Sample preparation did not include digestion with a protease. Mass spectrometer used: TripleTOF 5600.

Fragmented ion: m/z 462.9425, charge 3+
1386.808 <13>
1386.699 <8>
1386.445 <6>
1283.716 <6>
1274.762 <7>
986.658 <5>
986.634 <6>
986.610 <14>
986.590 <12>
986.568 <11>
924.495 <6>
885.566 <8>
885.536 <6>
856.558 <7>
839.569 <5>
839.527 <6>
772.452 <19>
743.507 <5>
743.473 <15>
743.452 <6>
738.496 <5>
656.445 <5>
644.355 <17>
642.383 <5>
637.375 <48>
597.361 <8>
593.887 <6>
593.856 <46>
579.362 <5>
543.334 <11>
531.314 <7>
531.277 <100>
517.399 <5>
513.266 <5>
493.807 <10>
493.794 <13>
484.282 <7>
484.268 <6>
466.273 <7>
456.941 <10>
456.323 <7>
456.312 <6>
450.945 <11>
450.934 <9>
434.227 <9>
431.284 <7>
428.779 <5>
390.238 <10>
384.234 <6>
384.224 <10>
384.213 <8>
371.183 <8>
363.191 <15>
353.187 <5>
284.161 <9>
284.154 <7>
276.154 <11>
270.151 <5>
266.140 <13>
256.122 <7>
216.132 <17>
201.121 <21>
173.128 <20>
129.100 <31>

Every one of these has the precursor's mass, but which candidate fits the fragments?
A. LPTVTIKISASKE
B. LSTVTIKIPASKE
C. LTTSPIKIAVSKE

Candidate B.

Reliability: very strong, 99%
Peak labels: 173.128 (a(2)) | 201.121 (b(2)) | 216.132 (int. SK) | 266.140 (y(5)++) | 276.154 (y(2)) | 284.161 (b(3)-H2O) | 363.191 (y(3)) | 384.224 (int. PASK) | 428.779 (b(8)++) | 434.227 (y(4)) | 456.323 (int. TIKI) | 456.941 (parent-H2O+++) | 484.282 (b(5)-H2O) | 493.794 (y(9)++) | 513.266 (y(5)-H2O) | 531.277 (y(5)) | 543.334 (y(10)++) | 593.856 (y(11)++) | 597.361 (b(6)-H2O) | 637.375 (y(12)++) | 644.355 (y(6)) | 743.473 (b(7)) | 772.452 (y(7)) | 839.527 (b(8)-NH3) | 856.558 (b(8)) | 885.536 (y(8)) | 986.590 (y(9)) | 1386.808 (parent)